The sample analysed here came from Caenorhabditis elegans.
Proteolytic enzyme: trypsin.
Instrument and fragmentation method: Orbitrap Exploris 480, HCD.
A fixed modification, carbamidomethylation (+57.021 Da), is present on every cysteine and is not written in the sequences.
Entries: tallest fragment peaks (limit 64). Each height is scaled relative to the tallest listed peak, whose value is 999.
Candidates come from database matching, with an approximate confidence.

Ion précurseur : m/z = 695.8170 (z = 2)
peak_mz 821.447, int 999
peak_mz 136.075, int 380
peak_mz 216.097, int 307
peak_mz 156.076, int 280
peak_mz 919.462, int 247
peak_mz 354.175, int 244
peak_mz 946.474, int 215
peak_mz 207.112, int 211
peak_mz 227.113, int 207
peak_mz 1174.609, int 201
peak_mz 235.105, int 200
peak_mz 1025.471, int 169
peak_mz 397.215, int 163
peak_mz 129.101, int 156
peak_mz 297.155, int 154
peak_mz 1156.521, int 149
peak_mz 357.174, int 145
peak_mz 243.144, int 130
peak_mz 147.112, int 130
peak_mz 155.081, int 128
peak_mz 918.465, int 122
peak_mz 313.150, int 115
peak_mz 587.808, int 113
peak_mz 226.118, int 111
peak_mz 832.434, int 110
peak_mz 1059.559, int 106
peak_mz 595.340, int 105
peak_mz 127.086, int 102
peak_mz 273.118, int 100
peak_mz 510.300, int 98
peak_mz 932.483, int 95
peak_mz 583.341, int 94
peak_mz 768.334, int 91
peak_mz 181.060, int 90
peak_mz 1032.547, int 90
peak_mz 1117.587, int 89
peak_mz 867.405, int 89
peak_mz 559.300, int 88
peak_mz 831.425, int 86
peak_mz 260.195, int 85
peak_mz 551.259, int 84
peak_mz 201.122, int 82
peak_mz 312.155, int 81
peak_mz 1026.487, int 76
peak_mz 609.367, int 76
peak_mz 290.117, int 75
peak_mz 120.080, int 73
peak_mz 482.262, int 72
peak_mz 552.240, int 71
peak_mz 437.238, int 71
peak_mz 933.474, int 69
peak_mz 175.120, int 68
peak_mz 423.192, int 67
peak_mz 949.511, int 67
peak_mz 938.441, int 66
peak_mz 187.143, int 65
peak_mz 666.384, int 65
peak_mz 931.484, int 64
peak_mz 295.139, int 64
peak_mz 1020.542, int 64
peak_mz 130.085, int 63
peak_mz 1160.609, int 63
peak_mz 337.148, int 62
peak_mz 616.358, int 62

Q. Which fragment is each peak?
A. 147.112 (y1+ +K); 768.334 (y6+); 867.405 (y7+ +V); 938.441 (y8+ +A); 1025.471 (y9+ +S); 1156.521 (y10+ +M); 235.105 (b2+ +YA); 129.101 (y1-H2O+); 130.085 (y1-NH3+); 207.112 (a2+); 136.075 (Y immonium)

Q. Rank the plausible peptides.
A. YAMSAVDYEDVK (fairly confident)